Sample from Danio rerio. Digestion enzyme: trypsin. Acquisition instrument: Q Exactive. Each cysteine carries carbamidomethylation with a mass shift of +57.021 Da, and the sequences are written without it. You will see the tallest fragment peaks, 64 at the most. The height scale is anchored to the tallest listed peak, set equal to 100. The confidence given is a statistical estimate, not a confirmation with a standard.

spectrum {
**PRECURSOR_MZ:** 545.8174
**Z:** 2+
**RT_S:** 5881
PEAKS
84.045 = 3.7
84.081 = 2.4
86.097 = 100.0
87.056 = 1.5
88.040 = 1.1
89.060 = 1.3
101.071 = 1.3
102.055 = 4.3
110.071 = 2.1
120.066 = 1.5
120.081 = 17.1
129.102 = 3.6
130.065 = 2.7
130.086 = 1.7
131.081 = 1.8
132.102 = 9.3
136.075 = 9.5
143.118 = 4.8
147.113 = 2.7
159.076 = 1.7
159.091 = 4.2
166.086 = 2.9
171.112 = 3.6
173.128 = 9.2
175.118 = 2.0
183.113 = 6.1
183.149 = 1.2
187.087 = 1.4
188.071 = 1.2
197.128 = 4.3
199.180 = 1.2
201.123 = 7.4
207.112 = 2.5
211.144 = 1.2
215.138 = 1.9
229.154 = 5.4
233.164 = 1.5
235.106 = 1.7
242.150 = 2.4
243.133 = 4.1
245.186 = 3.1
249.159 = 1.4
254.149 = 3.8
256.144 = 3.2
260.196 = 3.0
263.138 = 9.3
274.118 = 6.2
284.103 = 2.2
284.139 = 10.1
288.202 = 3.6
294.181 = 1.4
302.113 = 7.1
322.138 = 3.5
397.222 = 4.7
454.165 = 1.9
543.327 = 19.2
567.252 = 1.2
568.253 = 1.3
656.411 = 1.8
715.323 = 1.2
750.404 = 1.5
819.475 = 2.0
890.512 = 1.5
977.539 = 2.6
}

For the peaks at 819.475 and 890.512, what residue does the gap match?
Observed difference: 71.037. Matching residue: alanine (A). Residue mass: 71.037.

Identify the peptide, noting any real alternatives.
ISAYIPWIK - 0.99

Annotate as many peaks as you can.
147.113 y1; 260.196 y2; 543.327 y4; 656.411 y5; 819.475 y6; 890.512 y7; 977.539 y8; 201.123 b2; 129.102 y1-18; 130.086 y1-17; 183.113 b2-18; 254.149 b3-18; 173.128 a2; 131.081 internal SA-28; 159.076 internal SA; 183.149 internal IP-28; 207.112 internal AY-28; 211.144 internal IP; 235.106 internal AY; 256.144 internal PW-28; 284.139 internal PW; 322.138 internal SAY; 397.222 internal IPW; 84.081 K-17 immonium; 86.097 L/I immonium; 136.075 Y immonium; 159.091 W immonium

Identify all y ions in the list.
y1, y2, y4, y5, y6, y7 and y8.

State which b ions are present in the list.
b2.